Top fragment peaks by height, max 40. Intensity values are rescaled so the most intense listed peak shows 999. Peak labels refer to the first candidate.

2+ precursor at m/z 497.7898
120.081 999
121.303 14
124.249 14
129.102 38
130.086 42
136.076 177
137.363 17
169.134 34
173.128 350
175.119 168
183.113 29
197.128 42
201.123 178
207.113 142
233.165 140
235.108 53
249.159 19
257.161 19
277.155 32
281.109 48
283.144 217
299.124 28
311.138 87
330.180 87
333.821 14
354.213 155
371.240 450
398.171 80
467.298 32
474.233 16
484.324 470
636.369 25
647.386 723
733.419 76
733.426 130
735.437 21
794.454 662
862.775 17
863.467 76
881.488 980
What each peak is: y1 175.119 | y3 371.240 | y4 484.324 | y5 647.386 | y6 794.454 | y7 881.488 | b2 201.123 | y2-NH3 257.161 | y3-NH3 354.213 | y4-NH3 467.298 | b2-H2O 183.113 | b3-H2O 330.180 | a2 173.128 | int PV-CO 169.134 | int PV 197.128 | int SF-CO 207.113 | int SF 235.108 | int YL-CO 249.159 | int YL 277.155 | int FY-CO 283.144 | int FY 311.138 | int SFY 398.171 | imm. F 120.081 | imm. Y 136.076
Proposed peptide: ISFYLPVR (confidence 99%)
Monoisotopic mass: 993.5648 Da; Precursor mass error: +0.3 ppm; Explained intensity: 90%; Backbone bonds with an ion: 6 of 7; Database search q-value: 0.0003; Source protein: Tmed10 protein (tmed10, Q6NWI7); Species: Danio rerio; Precursor neutral mass: 993.565 Da; Residues whose order the peaks leave open: P6-V7

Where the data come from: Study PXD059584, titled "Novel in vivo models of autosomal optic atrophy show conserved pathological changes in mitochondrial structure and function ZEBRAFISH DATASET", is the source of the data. Sample source (organism): Danio rerio. The sample: material: larval heads. Digested with trypsin. Data acquired on Q Exactive. Charge deconvolution was applied to those fragments whose charge was readable.